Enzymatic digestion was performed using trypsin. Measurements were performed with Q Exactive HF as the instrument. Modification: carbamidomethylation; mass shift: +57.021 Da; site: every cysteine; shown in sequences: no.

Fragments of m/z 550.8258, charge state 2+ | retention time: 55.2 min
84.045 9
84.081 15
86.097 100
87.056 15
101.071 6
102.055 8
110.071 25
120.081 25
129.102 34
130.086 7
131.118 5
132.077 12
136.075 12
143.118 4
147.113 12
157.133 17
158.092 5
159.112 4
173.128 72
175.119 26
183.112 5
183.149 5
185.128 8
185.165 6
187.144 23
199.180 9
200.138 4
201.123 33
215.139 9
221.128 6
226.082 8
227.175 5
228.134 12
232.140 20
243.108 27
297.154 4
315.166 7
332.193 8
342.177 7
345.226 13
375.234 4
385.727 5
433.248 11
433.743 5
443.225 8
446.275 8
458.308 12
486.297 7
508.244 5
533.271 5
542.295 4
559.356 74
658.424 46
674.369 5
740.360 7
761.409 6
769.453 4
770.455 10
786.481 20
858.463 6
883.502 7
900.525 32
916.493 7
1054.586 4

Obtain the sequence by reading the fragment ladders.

With m/z 550.8258 and charge 2+, the precursor has a neutral mass of 1099.637 Da.

The y-ion series, read from the C-terminus, with a start of 19.018 (water plus a proton):
y1 175.119: +156.101 = R
y2 232.140: +57.021 = G
y3 345.226: +113.086 = L/I
y4 458.308: +113.082 = L/I
y5 559.356: +101.048 = T
y6 658.424: +99.068 = V
y7 786.481: +128.057 = Q
y8 900.525: +114.044 = N
MH+ exceeds the last y ion by 200.12, corresponding to a gap, perhaps L/I + S, or T + V

Here is the b series, read from the N-terminus and starting from a proton (1.007):
b2 201.123: +200.116 = a gap, perhaps L/I + S, or T + V
b3 315.166: +114.043 = N
b4 443.225: +128.059 = Q
b5 542.295: +99.070 = V

Putting the steps together: <gap 200.116>NQVTLLGR. This is not a full sequence. I and L are not distinguished.

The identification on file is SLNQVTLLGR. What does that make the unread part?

SL weighs 200.116, for the gap of 200.116.
Its calculated mass is 1099.635 Da, and the precursor gives 1099.637.

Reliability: 99%
Marked peaks: immonium Q-NH3 = 84.045, immonium L/I = 86.097, immonium N = 87.056, immonium Q = 101.071, y1-NH3 = 158.092, a2 = 173.128, y1 = 175.119, b2-H2O = 183.112, internal-TL-CO = 187.144, internal-LL-CO = 199.180, b2 = 201.123, internal-TL = 215.139, internal-LL = 227.175, y2 = 232.140, internal-NQ = 243.108, b3-H2O = 297.154, b3 = 315.166, internal-NQV = 342.177, y3 = 345.226, b4 = 443.225, y4 = 458.308, b5 = 542.295, y5 = 559.356, y6 = 658.424, y7-NH3 = 769.453, y7 = 786.481, y8-NH3 = 883.502, y8 = 900.525
Probable second peptide in the scan: LNLEKPVPSDIAISR, charge 3, m/z 551.32; its peaks: b2 = 228.134, y3 = 375.234, y4 = 446.275, y7 = 761.409, y8 = 858.463, y10 = 1054.586